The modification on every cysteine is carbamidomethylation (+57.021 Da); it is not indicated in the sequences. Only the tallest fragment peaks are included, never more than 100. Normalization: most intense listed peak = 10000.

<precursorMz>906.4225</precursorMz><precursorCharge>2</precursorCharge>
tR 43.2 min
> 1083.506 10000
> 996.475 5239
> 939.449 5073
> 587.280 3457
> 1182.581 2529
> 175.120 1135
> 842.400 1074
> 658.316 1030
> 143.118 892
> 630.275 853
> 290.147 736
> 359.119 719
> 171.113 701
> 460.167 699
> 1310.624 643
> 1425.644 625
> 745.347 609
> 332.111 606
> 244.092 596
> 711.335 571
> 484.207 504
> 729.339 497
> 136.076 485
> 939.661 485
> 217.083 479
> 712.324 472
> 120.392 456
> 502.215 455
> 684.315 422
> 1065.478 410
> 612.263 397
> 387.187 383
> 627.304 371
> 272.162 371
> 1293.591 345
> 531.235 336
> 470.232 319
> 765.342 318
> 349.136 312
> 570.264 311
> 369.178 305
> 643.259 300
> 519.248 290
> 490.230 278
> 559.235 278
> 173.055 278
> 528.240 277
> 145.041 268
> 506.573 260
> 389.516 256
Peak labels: {"1083.506": "y11", "996.475": "y10", "939.449": "y9", "587.280": "y5", "1182.581": "y12", "175.120": "y1", "842.400": "y8", "658.316": "y6", "143.118": "a2", "630.275": "b6", "290.147": "y2", "359.119": "int(DDQ)", "171.113": "b2", "460.167": "int(TDDQ)", "1310.624": "y13", "1425.644": "y14", "745.347": "y7", "332.111": "int(TDD)", "244.092": "int(DQ)", "711.335": "b7-18", "484.207": "b5-18", "729.339": "b7", "217.083": "int(TD)", "712.324": "b7-17", "502.215": "b5", "1065.478": "y11-18", "612.263": "b6-18", "387.187": "b4", "272.162": "b3", "1293.591": "y13-17", "470.232": "y9^2+", "369.178": "b4-18", "490.230": "y4"}
Proposed peptides:
* GLTDDQVSGPPSAPAEDR: near certain, 99%
Elemental formula: C74H118N22O31 | Theoretical neutral mass: 1810.8333 Da | Mass error: -1.6 ppm | Matched intensity: 88% | Cleavages seen: 15 of 17 | Taxon: Homo sapiens | Observed mass: 1810.830 Da | Cleavage: one end was not made by the enzyme | Order not shown by the fragments: G1-L2, A15-E16

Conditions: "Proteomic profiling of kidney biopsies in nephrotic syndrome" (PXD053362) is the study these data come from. Organism of origin: Homo sapiens. Cleaved with trypsin. Instrument: Orbitrap Exploris 480 (fragmentation by HCD).